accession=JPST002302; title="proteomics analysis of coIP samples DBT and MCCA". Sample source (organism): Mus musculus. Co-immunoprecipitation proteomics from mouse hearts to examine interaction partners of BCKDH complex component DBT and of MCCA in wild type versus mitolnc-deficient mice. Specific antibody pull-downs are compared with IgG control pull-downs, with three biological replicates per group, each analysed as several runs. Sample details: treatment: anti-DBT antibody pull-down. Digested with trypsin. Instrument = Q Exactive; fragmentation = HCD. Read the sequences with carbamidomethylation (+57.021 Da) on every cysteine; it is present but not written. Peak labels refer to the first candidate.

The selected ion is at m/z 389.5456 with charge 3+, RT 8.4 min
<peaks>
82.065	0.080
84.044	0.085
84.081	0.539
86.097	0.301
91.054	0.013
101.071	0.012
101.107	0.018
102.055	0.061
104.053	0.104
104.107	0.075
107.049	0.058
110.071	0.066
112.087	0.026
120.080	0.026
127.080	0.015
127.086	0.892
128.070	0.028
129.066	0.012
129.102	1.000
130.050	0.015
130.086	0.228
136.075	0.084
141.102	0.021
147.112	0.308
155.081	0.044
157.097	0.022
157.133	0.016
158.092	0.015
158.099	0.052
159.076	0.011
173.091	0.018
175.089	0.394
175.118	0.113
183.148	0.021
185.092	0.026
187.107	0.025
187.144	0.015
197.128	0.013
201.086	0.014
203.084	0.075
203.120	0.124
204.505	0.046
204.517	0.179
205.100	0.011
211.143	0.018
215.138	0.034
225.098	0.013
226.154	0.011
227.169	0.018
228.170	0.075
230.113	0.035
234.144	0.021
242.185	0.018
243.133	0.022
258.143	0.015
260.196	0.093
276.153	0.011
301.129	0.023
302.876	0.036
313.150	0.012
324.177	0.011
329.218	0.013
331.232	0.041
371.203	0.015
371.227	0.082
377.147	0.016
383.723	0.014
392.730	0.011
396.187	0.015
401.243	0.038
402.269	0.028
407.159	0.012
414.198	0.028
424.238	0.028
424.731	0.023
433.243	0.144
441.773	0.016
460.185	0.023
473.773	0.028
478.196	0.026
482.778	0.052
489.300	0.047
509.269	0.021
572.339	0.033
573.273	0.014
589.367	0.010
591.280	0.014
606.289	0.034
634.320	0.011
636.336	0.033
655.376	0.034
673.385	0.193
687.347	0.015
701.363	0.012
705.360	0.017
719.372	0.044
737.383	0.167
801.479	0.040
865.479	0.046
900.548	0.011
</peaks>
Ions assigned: 147.11 y1 +K, 260.20 y2 +L, 331.23 y3 +A, 402.27 y4 +A, 489.30 y5 +S, 636.34 y6 +M(+15.99), 737.38 y7 +T, 865.48 y8 +K, 433.24 y8(2+), 482.78 y9(2+) +V, 203.08 b2 +AM, 129.10 y1-H2O, 130.09 y1-NH3, 242.19 y2-H2O, 572.34 y6-CH4SO, 673.39 y7-CH4SO, 719.37 y7-H2O, 801.48 y8-CH4SO, 401.24 y8-CH4SO(2+), 424.24 y8-H2O(2+), 424.73 y8-NH3(2+), 900.55 y9-CH4SO, 473.77 y9-H2O(2+), 701.36 b7-CH4SO, 175.09 a2, 230.11 internal-SAA, 329.22 internal-VKT, 377.15 internal-M(+15.99)SAA, 407.16 internal-TM(+15.99)SA, 84.08 imm(K-NH3), 86.10 imm(L/I), 101.11 imm(K), 104.05 imm(M)
Plausible peptides:
- AMVKTM(+15.99)SAALK | very strong, 99%
Molecular formula: C49H91N13O15S2 | Calculated monoisotopic mass: 1165.6199 Da | Precursor mass error: -4.2 ppm | Intensity explained: 58% | Backbone bonds with an ion: 9 of 10 | Protein match: Lipoamide acyltransferase component of branched-chain alpha-keto acid dehydrogenase complex, mitochondrial (Dbt, P53395) | Protein positions: 262-272 | Order taken from the database: A1-M2